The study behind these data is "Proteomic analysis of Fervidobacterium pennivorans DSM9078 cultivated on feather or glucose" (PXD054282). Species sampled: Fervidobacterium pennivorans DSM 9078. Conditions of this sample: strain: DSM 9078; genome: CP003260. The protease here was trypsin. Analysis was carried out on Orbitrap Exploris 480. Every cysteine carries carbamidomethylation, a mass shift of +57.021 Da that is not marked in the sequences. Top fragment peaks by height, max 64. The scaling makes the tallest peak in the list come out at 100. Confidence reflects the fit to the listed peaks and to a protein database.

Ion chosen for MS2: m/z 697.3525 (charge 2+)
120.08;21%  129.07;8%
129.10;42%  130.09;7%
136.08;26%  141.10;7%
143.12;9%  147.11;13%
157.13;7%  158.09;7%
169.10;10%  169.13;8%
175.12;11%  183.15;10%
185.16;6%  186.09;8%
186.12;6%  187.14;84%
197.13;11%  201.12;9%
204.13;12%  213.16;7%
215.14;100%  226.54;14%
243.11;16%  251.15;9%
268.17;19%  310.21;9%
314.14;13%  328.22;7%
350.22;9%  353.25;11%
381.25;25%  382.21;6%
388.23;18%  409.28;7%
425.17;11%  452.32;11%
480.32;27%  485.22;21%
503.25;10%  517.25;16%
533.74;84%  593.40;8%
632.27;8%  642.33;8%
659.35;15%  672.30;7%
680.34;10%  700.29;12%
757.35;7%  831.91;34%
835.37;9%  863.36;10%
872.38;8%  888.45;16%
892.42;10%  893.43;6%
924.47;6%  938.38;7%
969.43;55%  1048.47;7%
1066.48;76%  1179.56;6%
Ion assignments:
147.11  y1+
204.13  y2+
642.33  y5+
757.35  y6+
872.38  y7+
969.43  y8+
485.22  y8++
1066.48  y9+
533.74  y9++
1179.56  y10+
215.14  b2+
328.22  b3+
129.10  y1-H2O+
130.09  y1-NH3+
186.12  y2-H2O+
1048.47  y9-H2O+
197.13  b2-H2O+
310.21  b3-H2O+
187.14  a2+
425.17  int(PPDD)
700.29  int(PPDDQF)
120.08  Imm-F
136.08  Imm-Y
Suggested sequence: TLLPPDDQFYGK, 0.99
Chemical formula: C65H96N14O20; Precursor error: -1.5 ppm; Intensity explained: 58%; Backbone bonds with an ion: 8 of 11; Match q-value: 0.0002; Neutral mass: 1392.690 Da